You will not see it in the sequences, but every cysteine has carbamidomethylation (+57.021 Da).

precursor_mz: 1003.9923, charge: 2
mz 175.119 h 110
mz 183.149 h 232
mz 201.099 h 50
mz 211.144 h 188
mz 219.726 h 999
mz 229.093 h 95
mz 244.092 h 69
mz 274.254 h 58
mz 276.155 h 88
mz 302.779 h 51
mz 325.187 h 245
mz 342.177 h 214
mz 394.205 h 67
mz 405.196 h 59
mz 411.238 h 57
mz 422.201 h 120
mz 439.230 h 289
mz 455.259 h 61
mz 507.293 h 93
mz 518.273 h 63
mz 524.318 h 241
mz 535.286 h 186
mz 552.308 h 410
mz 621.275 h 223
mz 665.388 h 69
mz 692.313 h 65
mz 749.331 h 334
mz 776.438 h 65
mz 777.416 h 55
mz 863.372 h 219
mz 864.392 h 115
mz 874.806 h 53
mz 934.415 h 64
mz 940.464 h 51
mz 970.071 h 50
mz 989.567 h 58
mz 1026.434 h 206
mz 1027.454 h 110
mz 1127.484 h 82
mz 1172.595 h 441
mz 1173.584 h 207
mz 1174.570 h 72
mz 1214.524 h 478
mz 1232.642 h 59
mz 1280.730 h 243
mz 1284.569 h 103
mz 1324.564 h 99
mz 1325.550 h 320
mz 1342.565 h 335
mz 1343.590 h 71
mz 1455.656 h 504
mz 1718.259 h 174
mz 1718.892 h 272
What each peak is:
mz,ion
183.15,a2+
201.10,int. NN-CO
211.14,b2+
229.09,int. NN
276.16,y2+
325.19,b3+
342.18,int. LNN
405.20,y3+
411.24,a4+
422.20,b4-NH3+
439.23,b4+
455.26,int. LNNL
524.32,a5+
535.29,b5-NH3+
552.31,b5+
621.28,y5+
665.39,b6+
692.31,y6+
749.33,y7+
776.44,b7-NH3+
863.37,y8+
1026.43,y9+
1127.48,y10+
1214.52,y11+
1324.56,y12-H2O+
1325.55,y12-NH3+
1342.57,y12+
1455.66,y13+
Suggested sequence: PLNNLIQSTYNGASEEEK - secure
Theoretical neutral mass: 2005.9593 Da; Precursor mass error: +5.4 ppm; Bond coverage: 14 of 17; Protein: ALG-2 interacting protein X (ALiX, Q9VB05); Taxon: Drosophila melanogaster; Order taken from the database: P1-L2, S14-E15, E17-K18

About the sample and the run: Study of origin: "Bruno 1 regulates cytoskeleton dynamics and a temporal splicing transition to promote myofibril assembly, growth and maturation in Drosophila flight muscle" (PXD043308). Sample species: Drosophila melanogaster. Sample conditions: material: flight muscle. The peptides come from proteins digested with trypsin. The mass spectrometer used was Q Exactive HF, with HCD as the fragmentation method.